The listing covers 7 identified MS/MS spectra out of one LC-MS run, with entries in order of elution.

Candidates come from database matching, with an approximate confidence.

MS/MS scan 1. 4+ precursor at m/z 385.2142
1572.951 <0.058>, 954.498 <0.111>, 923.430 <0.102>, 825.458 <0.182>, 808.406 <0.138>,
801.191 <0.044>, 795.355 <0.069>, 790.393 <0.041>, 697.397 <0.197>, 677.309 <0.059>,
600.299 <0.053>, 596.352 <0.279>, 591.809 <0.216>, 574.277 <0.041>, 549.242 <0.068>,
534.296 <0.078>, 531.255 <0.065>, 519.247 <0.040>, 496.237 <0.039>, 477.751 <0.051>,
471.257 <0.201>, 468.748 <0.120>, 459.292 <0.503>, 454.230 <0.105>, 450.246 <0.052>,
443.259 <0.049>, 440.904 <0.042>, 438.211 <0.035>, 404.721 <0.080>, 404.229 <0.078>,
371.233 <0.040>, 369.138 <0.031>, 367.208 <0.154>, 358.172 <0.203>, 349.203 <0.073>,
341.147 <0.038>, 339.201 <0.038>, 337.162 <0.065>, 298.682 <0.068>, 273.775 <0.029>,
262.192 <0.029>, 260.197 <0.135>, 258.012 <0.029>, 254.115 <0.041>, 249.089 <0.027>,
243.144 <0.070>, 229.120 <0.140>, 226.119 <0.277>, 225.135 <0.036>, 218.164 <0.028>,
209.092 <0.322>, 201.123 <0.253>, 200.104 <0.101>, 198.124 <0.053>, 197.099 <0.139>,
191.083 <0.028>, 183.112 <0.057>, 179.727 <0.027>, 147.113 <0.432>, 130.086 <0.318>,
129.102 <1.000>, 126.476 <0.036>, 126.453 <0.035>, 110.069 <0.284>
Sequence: LNKDLEQTHAQIK [0.99]
Precursor mass error: +1.1 ppm | Cleavages seen: 9 of 12 | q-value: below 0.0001 | Order not shown by the fragments: L1-K3, A10-Q11
Explained peaks: 129.102 is y1-18; 130.086 is y1-17; 147.113 is y1; 200.104 is internal AQ; 201.123 is internal DL-28; 229.120 is internal DL; 243.144 is internal NK; 260.197 is y2; 298.682 is y5^2; 337.162 is internal HAQ; 339.201 is b3-17; 349.203 is y6^2; 358.172 is internal NKD; 371.233 is y3-17; 404.229 is y7-18^2; 404.721 is y7-17^2; 438.211 is internal QTHA; 443.259 is a4; 450.246 is internal HAQI; 454.230 is b4-17; 459.292 is y4; 468.748 is y8-18^2; 471.257 is b4; 477.751 is y8^2; 534.296 is y9^2; 591.809 is y10^2; 596.352 is y5; 697.397 is y6; 825.458 is y7; 954.498 is y8

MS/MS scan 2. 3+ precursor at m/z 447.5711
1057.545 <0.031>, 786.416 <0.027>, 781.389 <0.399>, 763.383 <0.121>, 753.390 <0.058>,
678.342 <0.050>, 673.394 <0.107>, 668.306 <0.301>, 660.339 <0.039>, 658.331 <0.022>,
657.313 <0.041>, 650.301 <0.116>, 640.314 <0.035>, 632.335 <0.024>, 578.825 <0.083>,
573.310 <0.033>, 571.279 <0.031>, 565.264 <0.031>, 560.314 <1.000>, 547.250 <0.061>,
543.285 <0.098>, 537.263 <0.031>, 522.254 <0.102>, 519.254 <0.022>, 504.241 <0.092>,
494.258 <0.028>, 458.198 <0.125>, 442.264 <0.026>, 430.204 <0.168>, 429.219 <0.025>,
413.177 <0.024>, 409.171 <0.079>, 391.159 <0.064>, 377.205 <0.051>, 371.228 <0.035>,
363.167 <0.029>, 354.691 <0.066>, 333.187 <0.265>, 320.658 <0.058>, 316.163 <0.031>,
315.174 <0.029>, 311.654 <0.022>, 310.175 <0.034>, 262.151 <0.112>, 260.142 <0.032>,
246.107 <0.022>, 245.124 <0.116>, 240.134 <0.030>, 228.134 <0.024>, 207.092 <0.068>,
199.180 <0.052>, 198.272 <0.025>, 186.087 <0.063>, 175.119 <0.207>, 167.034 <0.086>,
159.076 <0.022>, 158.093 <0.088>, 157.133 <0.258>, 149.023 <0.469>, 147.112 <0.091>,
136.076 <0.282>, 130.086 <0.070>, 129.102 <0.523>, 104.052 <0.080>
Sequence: MKTGSYLINASR [0.95]
Precursor mass error: -0.3 ppm | Cleavages seen: 6 of 11 | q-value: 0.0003 | Order not shown by the fragments: M1-K2, T3-Y6, I8-N9
Explained peaks: 104.052 is immonium M; 136.076 is immonium Y; 158.093 is y1-17; 159.076 is internal TG; 175.119 is y1; 186.087 is internal NA; 228.134 is internal IN; 245.124 is y2-17; 246.107 is internal TGS; 260.142 is b2; 262.151 is y2; 315.174 is y3-18; 316.163 is y3-17; 333.187 is y3; 409.171 is internal TGSY; 429.219 is y4-18; 430.204 is y4-17; 543.285 is y5-17; 560.314 is y5; 640.314 is a6; 650.301 is b6-18; 668.306 is b6; 673.394 is y6; 753.390 is a7; 763.383 is b7-18; 781.389 is b7

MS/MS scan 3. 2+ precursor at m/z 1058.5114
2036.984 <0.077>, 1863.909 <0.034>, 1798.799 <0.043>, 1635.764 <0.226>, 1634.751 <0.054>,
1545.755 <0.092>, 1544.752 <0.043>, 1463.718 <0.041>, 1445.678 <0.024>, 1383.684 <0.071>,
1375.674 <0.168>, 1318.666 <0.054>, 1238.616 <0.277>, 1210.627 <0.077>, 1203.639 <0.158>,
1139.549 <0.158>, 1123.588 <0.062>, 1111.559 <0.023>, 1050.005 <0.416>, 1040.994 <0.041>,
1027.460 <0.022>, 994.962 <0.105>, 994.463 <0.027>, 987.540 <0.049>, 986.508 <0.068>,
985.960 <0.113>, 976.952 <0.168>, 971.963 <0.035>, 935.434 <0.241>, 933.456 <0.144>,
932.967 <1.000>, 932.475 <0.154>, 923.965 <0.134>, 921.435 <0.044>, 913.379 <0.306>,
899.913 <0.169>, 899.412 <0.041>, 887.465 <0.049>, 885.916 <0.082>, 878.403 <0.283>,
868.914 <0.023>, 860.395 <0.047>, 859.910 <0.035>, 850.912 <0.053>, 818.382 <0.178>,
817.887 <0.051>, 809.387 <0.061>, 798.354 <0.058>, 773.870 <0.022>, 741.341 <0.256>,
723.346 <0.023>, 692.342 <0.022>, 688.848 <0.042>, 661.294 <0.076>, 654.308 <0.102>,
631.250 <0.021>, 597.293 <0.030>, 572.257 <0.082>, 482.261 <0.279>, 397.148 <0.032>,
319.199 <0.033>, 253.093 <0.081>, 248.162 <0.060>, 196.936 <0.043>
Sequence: HDYRPEDLIVHSGDYATK [0.99]
Precursor mass error: +2.9 ppm | Cleavages seen: 12 of 17 | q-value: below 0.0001 | Order not shown by the fragments: H1-D2, Y3-R4, P5-E6, T17-K18
Explained peaks: 248.162 is y2; 253.093 is b2; 319.199 is y3; 397.148 is internal HSGD; 482.261 is y4; 572.257 is b4; 597.293 is y5; 654.308 is y6; 723.346 is b12-17^2; 741.341 is y7; 798.354 is b6; 817.887 is b14^2; 860.395 is y8-18; 878.403 is y8; 899.412 is b15^2; 913.379 is b7; 932.475 is y16^2; 976.952 is b17-17^2; 1050.005 is prec-17^2; 1111.559 is a9; 1139.549 is b9; 1203.639 is y11; 1210.627 is a10; 1238.616 is b10; 1318.666 is y12; 1375.674 is b11; 1445.678 is b12-17; 1544.752 is y14; 1634.751 is b14; 1863.909 is y16

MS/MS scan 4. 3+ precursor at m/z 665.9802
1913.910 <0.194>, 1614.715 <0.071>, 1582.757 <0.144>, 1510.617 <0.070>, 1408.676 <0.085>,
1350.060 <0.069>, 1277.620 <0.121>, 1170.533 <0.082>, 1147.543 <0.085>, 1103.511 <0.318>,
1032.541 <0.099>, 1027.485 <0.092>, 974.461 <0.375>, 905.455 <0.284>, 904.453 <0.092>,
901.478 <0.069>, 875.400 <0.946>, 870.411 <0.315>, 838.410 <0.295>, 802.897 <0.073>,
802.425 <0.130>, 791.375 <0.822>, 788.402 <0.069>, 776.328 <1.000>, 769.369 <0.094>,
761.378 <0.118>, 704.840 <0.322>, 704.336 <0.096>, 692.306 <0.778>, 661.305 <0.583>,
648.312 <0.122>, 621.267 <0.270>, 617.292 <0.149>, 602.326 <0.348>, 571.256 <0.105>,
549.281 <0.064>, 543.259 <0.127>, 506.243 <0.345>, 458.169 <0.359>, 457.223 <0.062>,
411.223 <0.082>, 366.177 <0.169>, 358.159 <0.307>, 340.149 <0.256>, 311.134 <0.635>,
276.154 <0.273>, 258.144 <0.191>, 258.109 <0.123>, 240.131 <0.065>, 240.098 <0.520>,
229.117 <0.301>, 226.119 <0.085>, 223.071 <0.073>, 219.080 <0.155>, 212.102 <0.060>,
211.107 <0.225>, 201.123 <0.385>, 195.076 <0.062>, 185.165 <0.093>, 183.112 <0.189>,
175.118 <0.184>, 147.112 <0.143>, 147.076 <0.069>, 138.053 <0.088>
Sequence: EQAM[+15.9949]IMEDKLVADTEEK [0.99]
Precursor mass error: +0.6 ppm | Cleavages seen: 10 of 16 | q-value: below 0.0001 | Order not shown by the fragments: E1-Q2, A3-I5, M6-D8, T14-E15
Explained peaks: 147.112 is y1; 240.098 is b2-18; 258.109 is b2; 258.144 is y2-18; 276.154 is y2; 311.134 is y5^2; 458.169 is b4-18; 506.243 is y4; 571.256 is b5-18; 621.267 is y5; 692.306 is y6; 704.336 is y12^2; 791.375 is y7; 904.453 is y8; 1032.541 is y9

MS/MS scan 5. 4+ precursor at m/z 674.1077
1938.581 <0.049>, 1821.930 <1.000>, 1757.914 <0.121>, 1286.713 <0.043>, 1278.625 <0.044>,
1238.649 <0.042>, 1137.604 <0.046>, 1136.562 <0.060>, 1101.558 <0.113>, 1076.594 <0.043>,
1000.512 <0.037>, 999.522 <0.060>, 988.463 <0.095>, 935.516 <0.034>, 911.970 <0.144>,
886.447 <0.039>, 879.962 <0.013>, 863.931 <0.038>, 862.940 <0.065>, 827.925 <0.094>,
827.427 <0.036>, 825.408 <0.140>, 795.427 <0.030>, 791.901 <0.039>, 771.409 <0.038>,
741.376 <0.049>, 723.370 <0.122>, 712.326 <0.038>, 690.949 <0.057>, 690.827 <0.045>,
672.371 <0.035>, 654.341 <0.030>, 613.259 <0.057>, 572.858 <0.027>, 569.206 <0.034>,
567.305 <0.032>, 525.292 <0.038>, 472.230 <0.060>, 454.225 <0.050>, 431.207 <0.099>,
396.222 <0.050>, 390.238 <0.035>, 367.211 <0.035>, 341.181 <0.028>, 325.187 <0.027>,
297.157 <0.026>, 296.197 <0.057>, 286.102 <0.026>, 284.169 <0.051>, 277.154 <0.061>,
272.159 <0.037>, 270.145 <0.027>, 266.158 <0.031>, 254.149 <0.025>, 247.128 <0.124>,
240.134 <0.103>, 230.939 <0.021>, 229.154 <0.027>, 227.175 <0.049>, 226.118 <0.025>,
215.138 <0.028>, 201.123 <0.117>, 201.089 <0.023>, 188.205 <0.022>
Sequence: LSIAAESSIPAATMLTHLDNIIM[+15.9949]HK [0.90]
Precursor mass error: +3.3 ppm | Cleavages seen: 12 of 24 | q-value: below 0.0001 | Order not shown by the fragments: L1-S2, I3-I9, M14-T16, N20-I22, H24-K25
Explained peaks: 201.123 is b2; 215.138 is internal LT; 227.175 is internal II; 240.134 is internal PAA; 254.149 is internal SIA-18; 266.158 is y2-18; 272.159 is internal SIA; 284.169 is y2; 296.197 is b3-18; 341.181 is internal PAAT; 431.207 is y3; 567.305 is b6-18; 654.341 is b7-18; 741.376 is y12^2; 771.409 is y6; 791.901 is y13^2; 795.427 is y14-64^2; 827.427 is y14^2; 862.940 is y15^2; 886.447 is y7; 999.522 is y8; 1136.562 is y9; 1238.649 is y23-17^2; 1286.713 is y11-64; 1821.930 is y16

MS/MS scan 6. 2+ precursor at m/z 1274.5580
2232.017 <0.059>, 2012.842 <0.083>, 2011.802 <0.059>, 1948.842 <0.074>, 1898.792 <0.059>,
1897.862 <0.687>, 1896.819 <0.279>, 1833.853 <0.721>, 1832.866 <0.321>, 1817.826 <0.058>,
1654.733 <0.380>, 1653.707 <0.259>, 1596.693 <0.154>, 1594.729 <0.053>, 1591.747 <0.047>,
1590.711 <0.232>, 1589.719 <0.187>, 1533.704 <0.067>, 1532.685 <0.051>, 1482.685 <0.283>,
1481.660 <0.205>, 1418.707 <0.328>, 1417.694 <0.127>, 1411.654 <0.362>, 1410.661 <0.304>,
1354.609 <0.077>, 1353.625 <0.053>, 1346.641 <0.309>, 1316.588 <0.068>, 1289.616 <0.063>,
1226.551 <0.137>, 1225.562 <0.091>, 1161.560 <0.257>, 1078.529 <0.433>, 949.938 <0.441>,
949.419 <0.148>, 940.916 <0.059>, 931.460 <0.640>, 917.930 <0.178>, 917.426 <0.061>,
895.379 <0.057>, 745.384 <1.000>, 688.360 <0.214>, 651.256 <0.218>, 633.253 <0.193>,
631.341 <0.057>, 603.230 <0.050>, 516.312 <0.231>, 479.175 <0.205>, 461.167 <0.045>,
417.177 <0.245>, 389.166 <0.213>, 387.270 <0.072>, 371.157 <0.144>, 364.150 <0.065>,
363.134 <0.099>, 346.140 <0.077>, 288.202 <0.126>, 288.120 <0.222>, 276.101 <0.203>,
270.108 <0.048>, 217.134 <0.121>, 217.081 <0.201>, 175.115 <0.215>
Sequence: TADTFDPFGDAGQM[+15.9949]FWGGDEVLR [0.99]
Precursor mass error: +0.1 ppm | Cleavages seen: 18 of 22 | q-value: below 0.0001 | Order not shown by the fragments: T1-D3, P7-F8, L22-R23
Explained peaks: 217.081 is internal DT; 270.108 is b3-18; 276.101 is internal QM[+15.9949]; 288.120 is b3; 288.202 is y2; 346.140 is internal DTF-18; 364.150 is internal DTF; 371.157 is b4-18; 387.270 is y3; 389.166 is b4; 417.177 is internal DPFG; 479.175 is internal DTFD; 516.312 is y4; 631.341 is y5; 633.253 is b6-18; 651.256 is b6; 688.360 is y6; 745.384 is y7; 895.379 is b8; 917.426 is y17-64^2; 931.460 is y8; 940.916 is y17-17^2; 949.419 is y17^2; 1078.529 is y9; 1161.560 is y10-64; 1225.562 is y10; 1289.616 is y11-64; 1346.641 is y12-64; 1353.625 is y11; 1410.661 is y12; 1411.654 is y12 13C; 1481.660 is y13; 1589.719 is y15-64; 1590.711 is y15-64 13C; 1596.693 is y14; 1653.707 is y15; 1833.853 is y17-64; 1897.862 is y17; 2012.842 is y18

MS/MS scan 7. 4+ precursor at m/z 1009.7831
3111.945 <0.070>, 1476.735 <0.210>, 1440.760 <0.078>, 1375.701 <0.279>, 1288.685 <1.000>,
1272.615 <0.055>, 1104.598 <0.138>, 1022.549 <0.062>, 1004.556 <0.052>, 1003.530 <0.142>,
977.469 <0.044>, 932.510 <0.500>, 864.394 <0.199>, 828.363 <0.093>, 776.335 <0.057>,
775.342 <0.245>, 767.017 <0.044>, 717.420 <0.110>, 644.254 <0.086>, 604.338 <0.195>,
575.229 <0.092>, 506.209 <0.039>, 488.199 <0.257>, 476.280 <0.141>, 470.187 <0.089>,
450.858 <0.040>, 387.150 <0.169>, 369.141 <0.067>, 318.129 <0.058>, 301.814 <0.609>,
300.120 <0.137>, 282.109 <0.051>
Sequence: [+42.0106]-STSSTSSIALIGSTGLVGSHILSTFLTSPSTASQIQTISR [0.90]
Precursor mass error: +0.5 ppm | Cleavages seen: 13 of 39 | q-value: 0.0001 | Order not shown by the fragments: S1-S3, S4-T5, S6-A9, I11-L26, P29-S30, S33-Q34, T37-R40
Explained peaks: 300.120 is b3-18; 318.129 is b3; 387.150 is b4-18; 476.280 is y4; 488.199 is b5-18; 506.209 is b5; 575.229 is b6-18; 604.338 is y5; 717.420 is y6; 775.342 is b8-18; 864.394 is b9; 932.510 is y8; 977.469 is b10; 1003.530 is y9; 1104.598 is y10; 1288.685 is y12; 1375.701 is y13; 1476.735 is y14

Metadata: Sample: Sordaria macrospora. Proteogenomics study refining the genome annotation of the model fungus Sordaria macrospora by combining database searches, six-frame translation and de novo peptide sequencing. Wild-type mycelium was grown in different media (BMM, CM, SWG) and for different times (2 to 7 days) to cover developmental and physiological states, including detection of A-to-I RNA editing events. Digestion was done with trypsin.